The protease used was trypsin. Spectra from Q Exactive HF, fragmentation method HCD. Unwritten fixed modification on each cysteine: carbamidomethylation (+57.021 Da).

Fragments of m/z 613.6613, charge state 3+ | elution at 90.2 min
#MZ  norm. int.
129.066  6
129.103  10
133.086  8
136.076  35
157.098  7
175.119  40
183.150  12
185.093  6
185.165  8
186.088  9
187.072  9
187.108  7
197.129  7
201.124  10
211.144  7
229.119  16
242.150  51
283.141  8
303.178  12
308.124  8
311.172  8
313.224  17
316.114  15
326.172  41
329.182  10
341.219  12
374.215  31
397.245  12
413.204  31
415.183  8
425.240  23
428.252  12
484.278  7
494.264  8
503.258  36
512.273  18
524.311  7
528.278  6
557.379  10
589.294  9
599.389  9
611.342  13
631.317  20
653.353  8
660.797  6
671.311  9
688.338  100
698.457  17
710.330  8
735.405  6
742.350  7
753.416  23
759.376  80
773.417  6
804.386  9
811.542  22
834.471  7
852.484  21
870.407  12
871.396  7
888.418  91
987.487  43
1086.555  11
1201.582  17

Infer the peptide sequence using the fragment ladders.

For precursor m/z 613.6613 and charge 3+: neutral mass 1837.962 Da.

Here is the y series, read from the C-terminus and starting from water plus a proton (19.018):
y1 175.119: +156.101 = R
y2 303.178: +128.059 = Q
y3 374.215: +71.037 = A
y4 503.258: +129.043 = E
y5 631.317: +128.059 = Q
y6 688.338: +57.021 = G
y7 759.376: +71.038 = A
y8 888.418: +129.042 = E
y9 987.487: +99.069 = V
y10 1086.555: +99.068 = V
y11 1201.582: +115.027 = D
The gap from the last y ion to the whole peptide (MH+) is 637.39, which corresponds to unidentified residues

b-ion series, N-terminus onward, starting at 1.007 (a proton):
b 129.066: +128.059 = possibly Q, or A + G (order not shown)
b 242.150: +113.084 = L/I
b 341.219: +99.069 = V
b 428.252: +87.033 = S
b 753.416: +325.164 = unidentified residues
b 852.484: +99.068 = V

b 428.252 plus y 1201.582 differs from the neutral mass plus two protons by 210.14 = possibly L/I + P (order not shown)

Sequence with mass gaps: [128.059 Da]LVS[210.14 Da]DVVEAGQEAQR. L is written for L/I.

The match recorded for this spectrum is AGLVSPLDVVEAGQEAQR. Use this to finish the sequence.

- AG: calculated 128.059, observed 128.059
- PL: calculated 210.137, observed 210.14
The whole peptide comes to 1837.953 Da, against 1837.962 measured.

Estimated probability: 99%
Assigned peaks: b2 129.066; internal SP-CO 157.098; y1 175.119; internal PL-CO 183.150; internal SP 185.093; internal GQ 186.088; internal VS 187.108; internal LD-CO 201.124; internal PL 211.144; internal LD 229.119; b3 242.150; y2 303.178; a4 313.224; internal PLD 326.172; b4 341.219; y3 374.215; internal LVSP 397.245; internal SPLD 413.204; internal PLDV 425.240; b5 428.252; y4 503.258; internal PLDVV 524.311; y5 631.317; internal PLDVVE 653.353; y6-NH3 671.311; y6 688.338; b8-H2O 735.405; y7-NH3 742.350; b8 753.416; y7 759.376; b9-H2O 834.471; b9 852.484; y8-H2O 870.407; y8-NH3 871.396; y8 888.418; y9 987.487; y10 1086.555; y11 1201.582